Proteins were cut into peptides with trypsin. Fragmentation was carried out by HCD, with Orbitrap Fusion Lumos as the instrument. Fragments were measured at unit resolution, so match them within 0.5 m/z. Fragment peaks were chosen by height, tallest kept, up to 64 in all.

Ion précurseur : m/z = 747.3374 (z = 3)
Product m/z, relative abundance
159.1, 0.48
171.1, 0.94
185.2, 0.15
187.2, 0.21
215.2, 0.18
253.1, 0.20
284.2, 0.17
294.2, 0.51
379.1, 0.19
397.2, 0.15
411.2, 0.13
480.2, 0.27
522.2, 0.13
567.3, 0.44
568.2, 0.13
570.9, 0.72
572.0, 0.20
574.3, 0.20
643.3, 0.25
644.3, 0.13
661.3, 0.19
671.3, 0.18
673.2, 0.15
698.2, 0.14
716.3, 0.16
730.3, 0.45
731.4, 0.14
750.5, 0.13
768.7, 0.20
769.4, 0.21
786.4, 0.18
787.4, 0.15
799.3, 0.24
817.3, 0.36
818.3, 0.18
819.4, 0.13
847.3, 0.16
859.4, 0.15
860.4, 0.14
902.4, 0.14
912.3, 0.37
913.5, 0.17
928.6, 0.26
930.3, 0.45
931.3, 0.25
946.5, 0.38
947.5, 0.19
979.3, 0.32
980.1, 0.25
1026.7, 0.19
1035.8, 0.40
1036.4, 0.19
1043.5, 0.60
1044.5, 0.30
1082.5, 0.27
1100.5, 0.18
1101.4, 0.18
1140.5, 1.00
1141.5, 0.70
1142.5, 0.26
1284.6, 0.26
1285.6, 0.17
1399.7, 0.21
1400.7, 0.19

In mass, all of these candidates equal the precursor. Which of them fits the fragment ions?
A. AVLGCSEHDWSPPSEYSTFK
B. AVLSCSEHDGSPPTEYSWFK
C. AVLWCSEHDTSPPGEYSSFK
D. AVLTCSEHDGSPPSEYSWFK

D, which is AVLTCSEHDGSPPSEYSWFK. A count of matched b and y ions gives 8 for A, 9 for B, 9 for C and 20 for D.

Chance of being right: 99%
What each peak is:
1140.5 → y9
171.1 → b2
570.9 → y9 2+
1141.5 → y9 isotope
1043.5 → y8
294.2 → y2
159.1 → W immonium
730.3 → y5
567.3 → y4
1035.8 → y18 2+
946.5 → y7
979.3 → y17 2+
1044.5 → y8 isotope
1082.5 → b11-H2O
480.2 → y3
928.6 → y16 2+
1284.6 → y11
643.3 → y11 2+
1399.7 → y12
768.7 → y13 2+
947.5 → y7 isotope
1400.7 → y12 isotope
1100.5 → b11
1285.6 → y11 isotope
284.2 → b3
859.4 → y6
731.4 → y5 isotope
568.2 → y4 isotope
522.2 → y8 2+